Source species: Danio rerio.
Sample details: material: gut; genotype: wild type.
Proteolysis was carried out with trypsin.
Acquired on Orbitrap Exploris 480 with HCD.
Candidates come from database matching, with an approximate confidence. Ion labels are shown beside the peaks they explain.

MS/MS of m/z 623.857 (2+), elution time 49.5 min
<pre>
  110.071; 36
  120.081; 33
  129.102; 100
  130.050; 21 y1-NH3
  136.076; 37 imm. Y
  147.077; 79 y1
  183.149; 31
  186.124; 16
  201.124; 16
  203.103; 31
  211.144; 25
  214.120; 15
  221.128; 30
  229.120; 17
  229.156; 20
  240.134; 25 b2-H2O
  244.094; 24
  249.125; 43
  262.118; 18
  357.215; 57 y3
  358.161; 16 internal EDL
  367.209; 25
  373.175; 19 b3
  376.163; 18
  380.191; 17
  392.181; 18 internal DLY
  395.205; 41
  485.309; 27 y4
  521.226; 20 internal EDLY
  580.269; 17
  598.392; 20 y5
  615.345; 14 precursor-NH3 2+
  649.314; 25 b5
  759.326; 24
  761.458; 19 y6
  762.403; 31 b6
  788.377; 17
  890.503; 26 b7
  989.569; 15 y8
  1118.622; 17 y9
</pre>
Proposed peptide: KEDLYLKPIQ
How sure: very strong
Calculated mass: 1245.6969 Da | Intensity explained: 44% | Neutral mass: 1245.699 Da